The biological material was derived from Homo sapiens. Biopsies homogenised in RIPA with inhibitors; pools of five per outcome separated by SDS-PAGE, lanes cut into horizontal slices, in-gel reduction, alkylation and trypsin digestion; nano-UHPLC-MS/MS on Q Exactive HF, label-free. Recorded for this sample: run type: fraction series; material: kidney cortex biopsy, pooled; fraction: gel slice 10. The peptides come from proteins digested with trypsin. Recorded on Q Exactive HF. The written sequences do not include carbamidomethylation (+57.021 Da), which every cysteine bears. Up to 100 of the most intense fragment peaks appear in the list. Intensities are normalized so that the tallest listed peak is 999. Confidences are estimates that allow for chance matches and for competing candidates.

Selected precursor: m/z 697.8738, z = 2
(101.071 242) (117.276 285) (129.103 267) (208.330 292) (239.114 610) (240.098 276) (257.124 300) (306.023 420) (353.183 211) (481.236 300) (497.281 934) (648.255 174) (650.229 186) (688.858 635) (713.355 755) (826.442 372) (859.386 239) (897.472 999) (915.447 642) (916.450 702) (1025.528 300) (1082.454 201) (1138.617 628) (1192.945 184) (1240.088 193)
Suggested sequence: QQLQALSEPQPR
Estimated probability: 99%
Other contenders: none
Calculated monoisotopic mass: 1393.7314 Da; Explained intensity: 57%; Cleavages seen: 6 of 11; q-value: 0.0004; Protein match: Golgi membrane protein 1 (GOLM1, Q8NBJ4); Precursor neutral mass: 1393.733 Da
Identified fragments: 497.28 (y4); 713.36 (y6); 826.44 (y7); 897.47 (y8); 1025.53 (y9); 1138.62 (y10); 257.12 (b2); 239.11 (b2-H2O); 240.10 (b2-NH3); 353.18 (b3-NH3); 481.24 (b4-NH3); 101.07 (a1)